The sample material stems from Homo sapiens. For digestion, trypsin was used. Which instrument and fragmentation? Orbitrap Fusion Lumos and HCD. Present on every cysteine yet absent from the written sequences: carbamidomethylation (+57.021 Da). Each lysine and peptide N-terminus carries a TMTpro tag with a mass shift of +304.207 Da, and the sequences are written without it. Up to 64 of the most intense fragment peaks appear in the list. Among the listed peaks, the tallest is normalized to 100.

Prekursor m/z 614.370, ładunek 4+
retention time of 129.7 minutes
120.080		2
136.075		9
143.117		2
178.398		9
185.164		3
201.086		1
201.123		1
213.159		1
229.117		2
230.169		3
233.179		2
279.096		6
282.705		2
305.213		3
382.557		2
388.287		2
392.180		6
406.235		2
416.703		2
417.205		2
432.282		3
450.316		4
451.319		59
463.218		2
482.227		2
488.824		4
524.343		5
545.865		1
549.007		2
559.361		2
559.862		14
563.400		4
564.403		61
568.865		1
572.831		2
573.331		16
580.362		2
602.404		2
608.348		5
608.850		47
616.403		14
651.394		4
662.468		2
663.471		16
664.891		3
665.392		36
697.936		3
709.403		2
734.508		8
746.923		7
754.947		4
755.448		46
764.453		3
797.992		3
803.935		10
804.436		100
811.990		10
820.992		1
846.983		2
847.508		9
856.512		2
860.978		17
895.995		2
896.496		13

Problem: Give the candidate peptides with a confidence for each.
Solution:
1) KGS[Phospho]LAALYDLAVLK, high, 99%

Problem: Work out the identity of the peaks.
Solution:
- 136.075: imm Y
- 185.164: internal VL-CO
- 201.123: internal DL-CO
- 213.159: internal VL
- 229.117: internal DL
- 279.096: internal YD
- 282.705: y2++
- 305.213: whole tag
- 392.180: internal LYD
- 432.282: b3-H3PO4++
- 451.319: y1+
- 463.218: internal ALYD
- 488.824: b4-H3PO4++
- 524.343: b5-H3PO4++
- 559.862: b6-H3PO4++
- 564.403: y2+
- 573.331: b5++
- 608.850: b6++
- 616.403: b7-H3PO4++
- 663.471: y3+
- 665.392: b7++
- 697.936: b8-H3PO4++
- 734.508: y4+
- 746.923: b8++
- 755.448: b9-H3PO4++
- 804.436: b9++
- 811.990: b10-H3PO4++
- 847.508: b11-H3PO4++
- 860.978: b10++
- 896.496: b11++

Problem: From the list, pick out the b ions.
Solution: b5, b6, b7, b8, b9, b10 and b11.

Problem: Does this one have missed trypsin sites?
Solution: 1, C-terminal to K1.

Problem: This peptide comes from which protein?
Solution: Nuclear factor related to kappa-B-binding protein (NFRKB, Q6P4R8), residues 296 to 309.

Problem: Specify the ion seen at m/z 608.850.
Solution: m/z 608.850 represents b6++, namely the first 6 residues (KGSLAA), charge 2+.